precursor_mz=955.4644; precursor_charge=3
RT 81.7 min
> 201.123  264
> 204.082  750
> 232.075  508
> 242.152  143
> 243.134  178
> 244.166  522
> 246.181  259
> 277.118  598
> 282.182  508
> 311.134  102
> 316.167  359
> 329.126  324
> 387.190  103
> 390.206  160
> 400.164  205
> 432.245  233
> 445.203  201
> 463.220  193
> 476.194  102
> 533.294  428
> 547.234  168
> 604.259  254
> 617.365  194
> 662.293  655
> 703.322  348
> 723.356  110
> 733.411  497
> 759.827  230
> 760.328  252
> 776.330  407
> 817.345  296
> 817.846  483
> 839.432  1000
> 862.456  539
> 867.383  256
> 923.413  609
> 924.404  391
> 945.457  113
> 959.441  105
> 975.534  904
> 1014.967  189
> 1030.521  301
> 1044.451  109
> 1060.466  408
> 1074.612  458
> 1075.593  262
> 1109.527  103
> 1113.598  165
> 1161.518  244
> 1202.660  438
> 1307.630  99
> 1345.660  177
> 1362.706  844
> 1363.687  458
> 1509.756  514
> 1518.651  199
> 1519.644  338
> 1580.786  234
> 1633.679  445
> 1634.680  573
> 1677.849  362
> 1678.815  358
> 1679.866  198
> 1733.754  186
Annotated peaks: -
Best hit: no peptide assigned
Observed mass: 2863.371 Da

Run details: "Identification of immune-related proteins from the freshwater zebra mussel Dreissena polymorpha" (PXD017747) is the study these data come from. The sample was sourced from Dreissena polymorpha. Proteins were subjected to digestion with trypsin. Instrument = Q Exactive HF.